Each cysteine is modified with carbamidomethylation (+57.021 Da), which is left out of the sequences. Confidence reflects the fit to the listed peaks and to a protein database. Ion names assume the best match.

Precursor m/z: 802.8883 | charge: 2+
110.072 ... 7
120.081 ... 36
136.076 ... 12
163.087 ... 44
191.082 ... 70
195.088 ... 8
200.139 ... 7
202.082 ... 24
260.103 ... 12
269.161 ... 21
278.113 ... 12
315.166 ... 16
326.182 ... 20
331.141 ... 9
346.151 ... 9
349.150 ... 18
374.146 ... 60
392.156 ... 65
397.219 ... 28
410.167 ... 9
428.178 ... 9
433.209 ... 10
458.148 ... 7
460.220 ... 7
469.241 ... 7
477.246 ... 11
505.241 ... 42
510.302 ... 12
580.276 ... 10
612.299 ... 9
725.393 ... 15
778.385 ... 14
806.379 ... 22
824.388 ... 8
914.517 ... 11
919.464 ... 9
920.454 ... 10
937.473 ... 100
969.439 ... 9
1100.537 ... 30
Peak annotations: 269.161 y2+, 326.182 y3+, 397.219 y4+, 510.302 y5+, 725.393 y7+, 937.473 y9+, 469.241 y9++, 1100.537 y10+, 191.082 b1+, 278.113 b2+, 392.156 b3+, 505.241 b4+, 919.464 y9-H2O+, 920.454 y9-NH3+, 260.103 b2-H2O+, 374.146 b3-H2O+, 163.087 a1+, 477.246 a4+, 195.088 internal GH, 202.082 internal SN, 315.166 internal SNL, 428.178 internal PDNT, 612.299 internal PDNTLA, 110.072 H immonium, 120.081 F immonium, 136.076 Y immonium
Top candidate: [Carbamyl]-FSNLYPDNTLAGHI, probability 0.90
Chemical formula: C72H105N19O23; Calculated monoisotopic mass: 1603.7631 Da; Error: -0.6 ppm; Share of listed intensity explained: 82%; Backbone bonds with an ion: 10 of 13; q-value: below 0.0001; Taxon: Mus musculus; Measured neutral mass: 1603.762 Da

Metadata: Species sampled: Mus musculus. The sample was digested using trypsin. Ions fragmented via HCD.